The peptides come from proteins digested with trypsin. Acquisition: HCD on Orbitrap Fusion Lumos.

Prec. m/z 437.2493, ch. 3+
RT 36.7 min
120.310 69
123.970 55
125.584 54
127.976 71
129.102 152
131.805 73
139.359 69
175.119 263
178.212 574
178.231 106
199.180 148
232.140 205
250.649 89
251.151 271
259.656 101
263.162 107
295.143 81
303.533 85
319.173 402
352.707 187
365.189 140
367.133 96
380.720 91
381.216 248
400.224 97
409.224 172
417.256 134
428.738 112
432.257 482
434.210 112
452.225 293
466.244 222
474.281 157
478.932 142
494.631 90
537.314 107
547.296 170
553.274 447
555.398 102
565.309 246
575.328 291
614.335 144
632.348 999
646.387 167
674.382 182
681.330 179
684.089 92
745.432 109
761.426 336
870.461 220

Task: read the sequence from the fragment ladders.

Precursor at m/z 437.2493 and 3+, hence neutral mass 1308.726 Da.

y series, C-terminal end first, starting from the mass of water plus a proton (19.018):
y1 175.119: +156.101 = R
y2 232.140: +57.021 = G
y ion 474.281: +242.141 = a gap consistent with E + L/I, or K + N
y ion 575.328: +101.047 = T
y ion 632.348: +57.020 = G
y ion 745.432: +113.084 = L/I
The last y ion falls 564.30 short of MH+, which corresponds to a gap, not read here

Take a proton (1.007) as the start and read the b series from the N-terminus:
b2 251.151: +250.144 = a gap consistent with H + L/I
b4 452.225: +201.074 = a gap consistent with N + S
b5 565.309: +113.084 = L/I

Combined: [gap 250.144][gap 201.074]LLGT[gap 242.141]GR. These steps give only the mass of each gap. Mass does not tell L from I, so L stands for either.

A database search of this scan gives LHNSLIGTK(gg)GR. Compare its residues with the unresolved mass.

Gap 250.144 -> LH (250.143)
Gap 201.074 -> NS (201.075)
Gap 242.141 -> K(gg) (242.138)
Whole peptide: calculated 1308.726 Da, measured 1308.726.

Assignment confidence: 0.99
Fragment annotation: y(1) 175.119; y(2) 232.140; b(2) 251.151; b(4) 452.225; y(3) 474.281; a(5) 537.314; b(5)-18 547.296; b(5) 565.309; y(4) 575.328; y(5)-18 614.335; y(5) 632.348; y(6) 745.432